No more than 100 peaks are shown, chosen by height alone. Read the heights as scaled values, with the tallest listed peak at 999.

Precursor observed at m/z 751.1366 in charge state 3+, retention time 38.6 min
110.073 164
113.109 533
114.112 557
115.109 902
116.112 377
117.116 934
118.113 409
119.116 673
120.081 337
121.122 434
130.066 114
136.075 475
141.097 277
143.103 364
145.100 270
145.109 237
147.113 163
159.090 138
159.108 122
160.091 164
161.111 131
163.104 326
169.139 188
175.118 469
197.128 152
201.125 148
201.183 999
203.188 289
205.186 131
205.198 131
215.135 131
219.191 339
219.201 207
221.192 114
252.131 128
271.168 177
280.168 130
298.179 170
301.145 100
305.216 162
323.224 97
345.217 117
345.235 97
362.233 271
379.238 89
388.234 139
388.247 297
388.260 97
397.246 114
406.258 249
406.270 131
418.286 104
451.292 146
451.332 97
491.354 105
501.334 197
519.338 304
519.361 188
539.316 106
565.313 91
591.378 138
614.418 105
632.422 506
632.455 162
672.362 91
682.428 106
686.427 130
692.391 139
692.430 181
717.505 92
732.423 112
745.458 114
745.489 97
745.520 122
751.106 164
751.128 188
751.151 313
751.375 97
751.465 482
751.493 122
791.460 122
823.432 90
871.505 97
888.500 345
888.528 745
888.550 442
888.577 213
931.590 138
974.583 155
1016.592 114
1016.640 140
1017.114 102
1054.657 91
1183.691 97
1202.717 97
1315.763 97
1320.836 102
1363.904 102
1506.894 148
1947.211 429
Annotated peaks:
m/z 113.109: reporter
m/z 114.112: reporter
m/z 115.109: reporter
m/z 116.112: reporter
m/z 117.116: reporter
m/z 118.113: reporter
m/z 119.116: reporter
m/z 121.122: reporter
m/z 175.118: y_1
m/z 345.217: y_3
m/z 397.246: int. PVTV
m/z 406.258: b_1
m/z 491.354: a_2
m/z 501.334: b_2-H2O
m/z 519.338: b_2
m/z 614.418: b_3-H2O
m/z 632.422: b_3
m/z 682.428: b_7^2
m/z 745.458: precursor-NH3^3
m/z 745.520: b_4
m/z 791.460: y_7
m/z 871.505: y_8-NH3
m/z 888.528: y_8
m/z 931.590: b_6
m/z 1320.836: y_9
m/z 1506.894: y_11
m/z 1947.211: b_13-NH3
Best candidate: [iTRAQ8plex]-TLLLGEK[iTRAQ8plex]PVTVFGIR [99%]
Mods: an iTRAQ 8-plex tag on the N-terminus and an iTRAQ 8-plex tag on K7; Formula: C91[13C]14H179N25[15N]2O26; Precursor mass error: -2.0 ppm; Intensity explained: 40%; Source protein: Glyceraldehyde-3-phosphate dehydrogenase 1, cytosolic (GAPC1, Q0J8A4); Protein positions: 68-82; Organism: Oryza sativa; Precursor neutral mass: 2250.388 Da; Order not fixed by the main ion series: G5-E6, V9-F12, G13-I14

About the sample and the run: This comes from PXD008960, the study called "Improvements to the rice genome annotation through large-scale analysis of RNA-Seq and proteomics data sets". The biological material was derived from Oryza sativa. Re-analysis of public data from LTQ Orbitrap XL, Orbitrap Velos, TripleTOF 5600 and Q Exactive; searched with multiple engines against an RNA-Seq derived database, filtered with PEAKS PTM and BLASTp. Digestion enzyme: trypsin.